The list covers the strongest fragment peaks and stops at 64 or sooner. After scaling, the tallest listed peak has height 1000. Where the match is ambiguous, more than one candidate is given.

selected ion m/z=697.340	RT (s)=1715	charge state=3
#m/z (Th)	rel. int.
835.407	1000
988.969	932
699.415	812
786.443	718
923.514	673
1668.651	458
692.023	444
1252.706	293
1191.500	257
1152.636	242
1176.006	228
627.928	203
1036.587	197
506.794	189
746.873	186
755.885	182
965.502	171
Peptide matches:
#1 ISGYC(cam)EQTDIHSPQVTVR | probable, 90%
Formula: C88H140N26O31S
Calculated mass: 2088.9899 Da
Intensity explained: 63%
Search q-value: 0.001
Precursor neutral mass: 2088.998 Da
Stretches of unproven order: S2-Y4, C5-D9, P13-R18
Ion assignments: {"y_6+": 699.415, "y_7+ +S": 786.443, "y_8+ +H": 923.514, "y_9+ +I": 1036.587, "y_14++": 835.407, "y_17++ +SGY": 988.969, "y_13-NH3++": 746.873}

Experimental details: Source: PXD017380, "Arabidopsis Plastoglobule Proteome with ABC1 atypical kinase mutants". Taxon: Arabidopsis thaliana. The protease here was trypsin. Acquisition instrument: Q Exactive.